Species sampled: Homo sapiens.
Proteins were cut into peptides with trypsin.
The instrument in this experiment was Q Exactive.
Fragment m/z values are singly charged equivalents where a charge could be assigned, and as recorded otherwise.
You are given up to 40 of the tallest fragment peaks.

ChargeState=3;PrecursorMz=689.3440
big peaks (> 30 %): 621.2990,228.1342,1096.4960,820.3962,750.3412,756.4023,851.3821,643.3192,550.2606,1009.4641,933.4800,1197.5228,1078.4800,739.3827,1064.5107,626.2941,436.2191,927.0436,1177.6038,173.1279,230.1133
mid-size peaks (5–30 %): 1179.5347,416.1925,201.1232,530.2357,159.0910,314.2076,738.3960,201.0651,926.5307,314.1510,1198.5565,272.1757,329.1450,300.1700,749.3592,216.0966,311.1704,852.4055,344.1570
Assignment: INTQWLLTSGTTEANAW(diox)K [0.90]
Molecular formula: C91H140N24O31 | Calculated monoisotopic mass: 2065.0116 Da | Error: -0.7 ppm | Cleavages seen: 10 of 17 | Protein's organism: Streptomyces avidinii | Observed mass: 2065.010 Da | Order not fixed by the main ion series: I1-N2, T3-W5, L7-T8, G10-T11, A16-K18
Fragment assignments: 436.22: y3+ | 550.26: y4+ | 621.30: y5+ | 750.34: y6+ | 851.38: y7+ | 1009.46: y9+ | 1096.50: y10+ | 228.13: b2+ | 643.32: b5+ | 756.40: b6+ | 1078.48: y10-H2O+ | 1179.53: y11-H2O+ | 311.17: b3-H2O+ | 626.29: b5-NH3+ | 738.40: b6-H2O+ | 739.38: b6-NH3+ | 216.10: internal NT | 230.11: internal TQ | 272.18: internal WL-CO | 300.17: internal WL | 344.16: internal NTQ | 416.19: internal TQW | 530.24: internal NTQW | 159.09: Imm-W